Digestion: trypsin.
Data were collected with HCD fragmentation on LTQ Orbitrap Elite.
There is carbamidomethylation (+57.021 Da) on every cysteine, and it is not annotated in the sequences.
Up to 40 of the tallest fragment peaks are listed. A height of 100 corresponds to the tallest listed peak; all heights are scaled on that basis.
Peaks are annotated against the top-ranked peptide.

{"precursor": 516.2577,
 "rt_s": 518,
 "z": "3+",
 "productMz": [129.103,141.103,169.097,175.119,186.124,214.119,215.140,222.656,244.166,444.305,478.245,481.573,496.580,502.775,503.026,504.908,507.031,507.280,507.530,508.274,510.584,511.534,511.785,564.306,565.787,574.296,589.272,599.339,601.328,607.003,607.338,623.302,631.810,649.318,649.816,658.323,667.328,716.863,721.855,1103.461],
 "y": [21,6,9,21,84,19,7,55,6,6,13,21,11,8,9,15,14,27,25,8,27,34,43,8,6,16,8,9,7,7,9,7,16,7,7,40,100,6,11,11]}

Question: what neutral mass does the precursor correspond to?
1545.751 Da, i.e. (m/z − 1.00728) × 3.

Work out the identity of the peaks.
175.12 = y1, 444.31 = y3, 222.66 = y3++, 574.30 = y9++, 631.81 = y10++, 667.33 = y11++, 716.86 = y12++, 478.25 = y12+++, 214.12 = b2, 1103.46 = b10, 508.27 = y8-NH3++, 565.79 = y9-NH3++, 623.30 = y10-NH3++, 658.32 = y11-H2O++, 186.12 = a2, 510.58 = precursor-NH3+++

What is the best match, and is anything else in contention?
NVADDTRSEDLRR
ID confidence: firm